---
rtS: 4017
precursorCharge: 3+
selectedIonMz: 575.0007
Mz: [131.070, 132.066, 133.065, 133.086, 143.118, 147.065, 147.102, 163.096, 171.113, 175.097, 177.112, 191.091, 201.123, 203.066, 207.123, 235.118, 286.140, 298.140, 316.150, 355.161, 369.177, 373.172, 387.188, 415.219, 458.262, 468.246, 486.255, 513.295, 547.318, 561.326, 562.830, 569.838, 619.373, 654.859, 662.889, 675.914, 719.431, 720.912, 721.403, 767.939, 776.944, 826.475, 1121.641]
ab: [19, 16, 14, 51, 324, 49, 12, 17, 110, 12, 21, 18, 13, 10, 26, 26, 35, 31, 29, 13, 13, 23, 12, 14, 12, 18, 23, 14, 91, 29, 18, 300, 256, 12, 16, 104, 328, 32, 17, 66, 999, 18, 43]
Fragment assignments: [(569.838, "y10++"), (619.373, "y11++"), (675.914, "y12++"), (719.431, "y13++"), (776.944, "y14++"), (826.475, "y15++"), (171.113, "b2"), (286.140, "b3"), (373.172, "b4"), (486.255, "b5"), (1121.641, "y10-NH3"), (561.326, "y10-NH3++"), (767.939, "y14-H2O++"), (355.161, "b4-H2O"), (468.246, "b5-H2O"), (143.118, "a2"), (458.262, "a5"), (201.123, "int(SL)"), (203.066, "int(DS)"), (298.140, "int(DSL-H2O)"), (316.150, "int(DSL)"), (415.219, "int(VDSL)")]
Hits:
1. AVDSLVPIGRGQRELI 0.90
Modifications: none | Calculated mass: 1721.9788 Da | Precursor mass error: +0.8 ppm | Cleavages seen: 6 of 15 | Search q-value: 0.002 | Species: Homo sapiens | Order not fixed by the main ion series: P7-I16

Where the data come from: The sample analysed here came from Homo sapiens. The study maps HLA class I peptides presented by primary hepatocytes isolated from liver tissue of patients with HBV infection and/or hepatocellular carcinoma, to find HBV-derived and tumour-associated antigen peptides for immunotherapy. Hepatocytes from tumour-free and tumour tissues were isolated without perfusion, HLA-I complexes were immunoprecipitated, and the eluted peptides were identified by LC-MS/MS. Sample conditions: extract: HLA-I bound peptides (immunoprecipitation). Protease: none. The spectra come from Orbitrap Fusion Lumos, and fragmentation was by HCD.